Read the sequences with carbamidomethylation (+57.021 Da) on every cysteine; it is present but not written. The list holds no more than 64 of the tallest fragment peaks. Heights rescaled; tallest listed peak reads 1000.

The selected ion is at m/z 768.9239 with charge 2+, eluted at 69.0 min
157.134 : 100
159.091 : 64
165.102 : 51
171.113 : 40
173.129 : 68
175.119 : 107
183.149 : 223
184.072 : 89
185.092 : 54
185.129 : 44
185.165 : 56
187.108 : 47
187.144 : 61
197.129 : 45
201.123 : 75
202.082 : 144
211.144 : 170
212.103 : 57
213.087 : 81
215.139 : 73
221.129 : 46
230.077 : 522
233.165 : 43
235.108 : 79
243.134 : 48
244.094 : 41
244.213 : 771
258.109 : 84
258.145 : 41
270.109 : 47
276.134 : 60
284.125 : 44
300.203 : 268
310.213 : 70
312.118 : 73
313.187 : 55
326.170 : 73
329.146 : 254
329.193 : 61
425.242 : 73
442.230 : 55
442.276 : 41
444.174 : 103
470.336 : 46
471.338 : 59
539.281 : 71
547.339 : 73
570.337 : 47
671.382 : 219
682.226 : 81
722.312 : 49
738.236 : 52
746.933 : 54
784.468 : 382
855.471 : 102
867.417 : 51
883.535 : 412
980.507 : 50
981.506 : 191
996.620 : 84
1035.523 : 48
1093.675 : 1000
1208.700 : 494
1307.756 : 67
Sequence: NDVDPIVITQLGPR
Chance of being right: 99%
Alternative assignments: -
Mods: none; Elemental formula: C67H113N19O22; Precursor mass error: +1.6 ppm; Matched intensity: 60%; Cleavages seen: 11 of 13; Protein: DNA-directed RNA polymerase II subunit, putative (EHI_178010, C4M554); Protein positions: 126-139; Neutral mass: 1535.833 Da; Residues whose order the peaks leave open: N1-D2, G12-P13
Fragment assignments: y1 (175.12), y3 (329.19), y4 (442.28), y5 (570.34), y6 (671.38), y7 (784.47), y8 (883.54), y9 (996.62), y10 (1093.68), y10++ (547.34), y11 (1208.70), b2 (230.08), b3 (329.15), b4 (444.17), b3-NH3 (312.12), a2 (202.08), internal LG (171.11), internal PI-CO (183.15), internal DP-CO (185.09), internal IT-CO (187.14), internal IT-H2O (197.13), internal PI (211.14), internal DP (213.09), internal IT (215.14), internal PIV (310.21), internal DPI (326.17), internal VDPI (425.24)

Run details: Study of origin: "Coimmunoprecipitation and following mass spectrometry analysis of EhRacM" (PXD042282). Sample: Entamoeba histolytica HM-1:IMSS. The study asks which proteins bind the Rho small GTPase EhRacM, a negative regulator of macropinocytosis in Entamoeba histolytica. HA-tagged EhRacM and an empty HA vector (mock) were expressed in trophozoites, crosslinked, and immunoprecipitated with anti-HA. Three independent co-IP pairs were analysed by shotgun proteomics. Sample details: strain: HM-1:IMSS; material: trophozoites; genotype: empty vector (pEhEx-HA mock); treatment: DSP crosslinking; medium: BIS medium; extract: anti-HA co-immunoprecipitation eluate. Digested with trypsin. The spectra were recorded on Orbitrap Fusion Lumos.